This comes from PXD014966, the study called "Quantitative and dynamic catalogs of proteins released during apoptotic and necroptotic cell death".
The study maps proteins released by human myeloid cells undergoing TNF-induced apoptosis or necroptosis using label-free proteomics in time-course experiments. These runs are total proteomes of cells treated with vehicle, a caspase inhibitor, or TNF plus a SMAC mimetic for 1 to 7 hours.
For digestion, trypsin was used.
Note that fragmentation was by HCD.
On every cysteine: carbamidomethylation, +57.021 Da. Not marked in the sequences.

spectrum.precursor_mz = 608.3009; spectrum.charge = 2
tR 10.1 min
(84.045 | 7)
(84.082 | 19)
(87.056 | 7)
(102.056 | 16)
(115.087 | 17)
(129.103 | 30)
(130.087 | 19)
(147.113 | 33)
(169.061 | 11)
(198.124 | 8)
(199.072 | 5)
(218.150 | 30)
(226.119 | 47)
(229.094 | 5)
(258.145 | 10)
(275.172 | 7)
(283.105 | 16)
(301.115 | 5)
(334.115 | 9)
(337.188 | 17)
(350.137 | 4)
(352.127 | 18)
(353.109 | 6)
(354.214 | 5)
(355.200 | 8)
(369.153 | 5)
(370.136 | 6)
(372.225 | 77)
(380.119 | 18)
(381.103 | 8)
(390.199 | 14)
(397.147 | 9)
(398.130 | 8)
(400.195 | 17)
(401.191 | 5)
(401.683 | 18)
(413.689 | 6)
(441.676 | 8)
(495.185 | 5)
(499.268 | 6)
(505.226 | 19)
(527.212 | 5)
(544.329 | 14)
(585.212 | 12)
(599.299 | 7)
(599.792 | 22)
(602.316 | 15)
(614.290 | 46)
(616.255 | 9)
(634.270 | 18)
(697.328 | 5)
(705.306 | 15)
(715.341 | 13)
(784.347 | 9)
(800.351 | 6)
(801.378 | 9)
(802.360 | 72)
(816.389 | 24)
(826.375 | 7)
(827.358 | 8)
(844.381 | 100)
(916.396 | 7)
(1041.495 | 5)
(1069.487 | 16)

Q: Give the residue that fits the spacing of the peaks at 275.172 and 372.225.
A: The gap equals 97.053 and corresponds to proline (P), which has a residue mass of 97.053.

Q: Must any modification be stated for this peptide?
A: No, there is none to report.

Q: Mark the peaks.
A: 84.045 -> Imm-E-H2O | 84.082 -> Imm-K-NH3 | 102.056 -> Imm-E | 129.103 -> y1-H2O | 130.087 -> y1-NH3 | 147.113 -> y1 | 198.124 -> internal PQ-CO | 226.119 -> internal PQ | 258.145 -> y2-NH3 | 275.172 -> y2 | 354.214 -> y3-H2O | 355.200 -> y3-NH3 | 372.225 -> y3 | 400.195 -> b3 | 413.689 -> b7-H2O++ | 499.268 -> b4 | 599.299 -> precursor-H2O++ | 599.792 -> precursor-NH3++ | 602.316 -> y5 | 614.290 -> b5 | 697.328 -> b6-H2O | 715.341 -> b6 | 816.389 -> a7 | 826.375 -> b7-H2O | 827.358 -> b7-NH3 | 844.381 -> b7 | 1041.495 -> y9-H2O | 1069.487 -> b9

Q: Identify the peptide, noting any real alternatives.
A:
1) RQDVDTEPQK [99%]

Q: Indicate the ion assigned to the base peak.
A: For m/z 844.381, the assignment is b7: the first 7 residues (RQDVDTE), charge 1+.

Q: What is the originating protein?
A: Zinc finger CCCH domain-containing protein 13 (ZC3H13, Q5T200), residues 93 to 102.